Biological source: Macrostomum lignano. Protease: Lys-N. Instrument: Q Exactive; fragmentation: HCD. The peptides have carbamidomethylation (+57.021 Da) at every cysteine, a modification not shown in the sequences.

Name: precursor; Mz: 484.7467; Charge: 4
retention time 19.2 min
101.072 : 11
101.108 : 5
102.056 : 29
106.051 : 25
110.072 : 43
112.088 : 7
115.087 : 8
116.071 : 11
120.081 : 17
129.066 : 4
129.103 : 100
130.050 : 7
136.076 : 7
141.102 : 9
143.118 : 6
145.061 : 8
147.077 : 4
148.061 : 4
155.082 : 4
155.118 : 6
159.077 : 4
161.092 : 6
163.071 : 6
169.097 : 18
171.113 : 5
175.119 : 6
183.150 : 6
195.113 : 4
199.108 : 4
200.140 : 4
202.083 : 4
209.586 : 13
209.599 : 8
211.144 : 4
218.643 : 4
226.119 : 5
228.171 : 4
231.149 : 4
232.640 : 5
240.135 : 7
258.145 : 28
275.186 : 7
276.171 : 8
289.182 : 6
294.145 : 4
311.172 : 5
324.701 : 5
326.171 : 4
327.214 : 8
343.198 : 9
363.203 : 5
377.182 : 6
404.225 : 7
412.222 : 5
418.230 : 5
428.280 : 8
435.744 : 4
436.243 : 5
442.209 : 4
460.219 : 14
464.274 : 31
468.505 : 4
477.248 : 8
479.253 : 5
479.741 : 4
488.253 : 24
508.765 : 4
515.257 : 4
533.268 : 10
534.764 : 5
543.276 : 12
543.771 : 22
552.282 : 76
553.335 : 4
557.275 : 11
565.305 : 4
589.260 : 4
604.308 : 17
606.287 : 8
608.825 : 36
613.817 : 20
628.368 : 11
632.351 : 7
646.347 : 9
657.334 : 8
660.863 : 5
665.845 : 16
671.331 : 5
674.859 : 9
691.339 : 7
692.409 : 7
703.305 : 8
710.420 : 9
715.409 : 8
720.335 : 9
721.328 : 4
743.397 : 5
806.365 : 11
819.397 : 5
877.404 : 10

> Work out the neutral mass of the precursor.
Using (m/z − 1.00728) × 4, the mass is 1934.958 Da.

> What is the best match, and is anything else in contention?
KFSNENIQRSQAERAAS, 99%

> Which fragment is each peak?
552.282 y10^2 | 608.825 y11^2 | 102.056 E immonium | 106.051 y1 | 488.253 y9^2 | 543.771 y10-NH3^2 | 604.308 y6 | 120.081 F immonium | 665.845 y12^2 | 460.219 b4-NH3 | 543.276 y10-H2O^2 | 101.072 Q immonium | 533.268 y5 | 720.335 b6 | 657.334 y12-NH3^2 | 606.287 b5 | 703.305 b6-NH3 | 477.248 b4 | 276.171 b2 | 404.225 y4 | 112.088 R-NH3 immonium | 101.108 a1 | 819.397 y8 | 363.203 b3 | 159.077 y2-H2O | 589.260 b5-NH3 | 515.257 y5-H2O | 294.145 y6-NH3^2 | 479.741 y9-NH3^2

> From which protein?
Tektin (A0A1I8GGS5), residues 461 to 477 (shared; other genes: 3).

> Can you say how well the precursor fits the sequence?
Referenced to the computed m/z of 484.7462, the error is +1.0 ppm.